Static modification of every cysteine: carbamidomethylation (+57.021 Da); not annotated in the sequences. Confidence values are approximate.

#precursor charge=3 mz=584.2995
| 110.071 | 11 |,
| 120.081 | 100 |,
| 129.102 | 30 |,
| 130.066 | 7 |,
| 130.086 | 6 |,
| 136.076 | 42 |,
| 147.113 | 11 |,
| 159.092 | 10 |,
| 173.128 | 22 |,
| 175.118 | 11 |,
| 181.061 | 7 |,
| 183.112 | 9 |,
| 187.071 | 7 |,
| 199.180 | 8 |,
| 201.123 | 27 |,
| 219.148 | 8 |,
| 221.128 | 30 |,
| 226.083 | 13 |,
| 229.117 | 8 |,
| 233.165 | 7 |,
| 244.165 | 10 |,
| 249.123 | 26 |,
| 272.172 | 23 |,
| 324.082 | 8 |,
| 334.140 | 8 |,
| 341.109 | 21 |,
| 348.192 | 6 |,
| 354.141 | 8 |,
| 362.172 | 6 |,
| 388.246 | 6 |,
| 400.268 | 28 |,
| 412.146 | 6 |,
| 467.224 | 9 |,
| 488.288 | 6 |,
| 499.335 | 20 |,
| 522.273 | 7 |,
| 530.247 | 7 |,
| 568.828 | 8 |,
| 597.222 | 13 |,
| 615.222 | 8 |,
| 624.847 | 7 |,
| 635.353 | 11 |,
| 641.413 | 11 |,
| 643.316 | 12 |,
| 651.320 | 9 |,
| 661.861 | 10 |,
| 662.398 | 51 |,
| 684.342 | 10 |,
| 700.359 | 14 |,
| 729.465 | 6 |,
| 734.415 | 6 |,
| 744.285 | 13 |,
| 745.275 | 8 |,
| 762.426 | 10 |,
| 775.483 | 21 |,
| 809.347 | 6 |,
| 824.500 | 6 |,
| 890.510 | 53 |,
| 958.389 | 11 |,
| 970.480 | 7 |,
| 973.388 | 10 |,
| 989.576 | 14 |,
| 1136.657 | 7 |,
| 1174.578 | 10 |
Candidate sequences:
- QNDAGEFVDLYVPRK | good, 90%
PTMs: none; Formula: C78H119N21O25; Error: +4.6 ppm; Share of listed intensity explained: 59%; Bond coverage: 9 of 14; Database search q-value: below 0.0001; Neutral mass: 1749.877 Da
Explained peaks:
120.081	imm. F
129.102	y1-H2O
130.086	y1-NH3
136.076	imm. Y
147.113	y1
187.071	int(DA)
201.123	int(DL-CO)
226.083	b2-NH3
229.117	int(DL)
334.140	int(GEF)
341.109	b3-NH3
362.172	int(FVD)
388.246	y6++
400.268	y3
412.146	b4-NH3
499.335	y4
568.828	y9++
597.222	b6-H2O
661.861	y11++
662.398	y5
744.285	b7-H2O
745.275	b7-NH3
775.483	y6
890.510	y7
958.389	b9-H2O
989.576	y8
1136.657	y9

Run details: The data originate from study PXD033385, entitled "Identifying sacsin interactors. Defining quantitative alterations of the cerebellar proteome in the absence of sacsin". The study covers Homo sapiens and Mus musculus. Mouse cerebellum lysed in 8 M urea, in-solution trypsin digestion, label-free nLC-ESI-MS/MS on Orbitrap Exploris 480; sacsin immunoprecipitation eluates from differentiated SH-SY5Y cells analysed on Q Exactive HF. Sample conditions: strain: C57BL/6; material: cerebellum; genotype: wild type; extract: whole tissue lysate (8 M urea); method: Orbitrap Exploris 480. Enzyme: trypsin. Ions fragmented via HCD.